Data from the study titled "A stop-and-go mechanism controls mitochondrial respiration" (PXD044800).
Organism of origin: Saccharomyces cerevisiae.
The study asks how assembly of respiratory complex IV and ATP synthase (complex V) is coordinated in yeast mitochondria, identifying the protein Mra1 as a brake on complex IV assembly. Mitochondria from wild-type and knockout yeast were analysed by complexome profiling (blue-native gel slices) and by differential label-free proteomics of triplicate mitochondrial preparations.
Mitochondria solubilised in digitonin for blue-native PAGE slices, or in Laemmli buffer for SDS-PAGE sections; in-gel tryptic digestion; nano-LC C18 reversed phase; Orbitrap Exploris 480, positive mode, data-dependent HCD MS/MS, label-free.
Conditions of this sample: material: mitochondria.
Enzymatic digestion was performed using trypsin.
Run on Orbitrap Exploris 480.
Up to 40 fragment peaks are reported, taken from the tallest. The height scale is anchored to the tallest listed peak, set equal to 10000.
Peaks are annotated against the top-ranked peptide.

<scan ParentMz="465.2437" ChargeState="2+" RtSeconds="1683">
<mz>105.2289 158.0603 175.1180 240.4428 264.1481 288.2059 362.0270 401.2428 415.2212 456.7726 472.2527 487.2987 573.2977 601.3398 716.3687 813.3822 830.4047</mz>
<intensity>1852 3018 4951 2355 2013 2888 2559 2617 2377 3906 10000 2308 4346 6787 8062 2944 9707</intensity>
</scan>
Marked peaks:
- 175.12: y1
- 288.21: y2
- 487.30: y4
- 601.34: y5
- 716.37: y6
- 813.38: y7-17
- 830.40: y7
Suggested sequence: VNDNQAIR (firm, 99%)
PTMs: none; Formula: C37H64N14O14; Monoisotopic mass: 928.4726 Da; Backbone bonds with an ion: 6 of 7; From protein: Putative mitochondrial cysteine synthase (MCY1, P53206); Protein's organism: Saccharomyces cerevisiae